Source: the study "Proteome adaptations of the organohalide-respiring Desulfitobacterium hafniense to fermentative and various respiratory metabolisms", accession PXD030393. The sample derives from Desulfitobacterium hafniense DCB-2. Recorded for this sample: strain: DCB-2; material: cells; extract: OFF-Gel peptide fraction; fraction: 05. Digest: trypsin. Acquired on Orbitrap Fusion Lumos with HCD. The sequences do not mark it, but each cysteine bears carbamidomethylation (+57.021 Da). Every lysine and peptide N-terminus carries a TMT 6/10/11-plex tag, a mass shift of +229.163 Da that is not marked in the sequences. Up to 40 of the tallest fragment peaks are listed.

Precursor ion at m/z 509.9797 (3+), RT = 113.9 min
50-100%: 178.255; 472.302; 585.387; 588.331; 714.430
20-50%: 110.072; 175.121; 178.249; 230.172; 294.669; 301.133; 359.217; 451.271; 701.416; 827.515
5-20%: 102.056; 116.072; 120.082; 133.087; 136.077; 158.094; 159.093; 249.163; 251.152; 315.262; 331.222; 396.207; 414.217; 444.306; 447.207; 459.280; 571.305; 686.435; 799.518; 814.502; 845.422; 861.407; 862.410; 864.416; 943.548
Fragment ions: 175.121 y1 | 451.271 y3 | 588.331 y4 | 294.669 y4(2+) | 701.416 y5 | 814.502 y6 | 943.548 y7 | 359.217 b1 | 472.302 b2 | 585.387 b3 | 714.430 b4 | 827.515 b5 | 158.094 y1-17 | 571.305 y4-17 | 331.222 a1 | 444.306 a2 | 686.435 a4 | 799.518 a5 | 251.152 internal LH | 301.133 internal HY | 414.217 internal LHY | 102.056 imm(E) | 110.072 imm(H) | 136.077 imm(Y) | 230.172 whole tag
Peptide call: EIIEILHYLR
Confidence: secure
Modified residues: only the fixed ones
Chemical formula: C69[13C]4H119N16[15N]O18
Precursor mass error: +9.7 ppm
Explained intensity: 75%
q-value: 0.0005
Protein match: CO-methylating acetyl-CoA synthase (Dhaf_2797, B8FXA2)
Protein positions: 111-120
Neutral mass: 1526.917 Da
Order not fixed by the main ion series: Y8-L9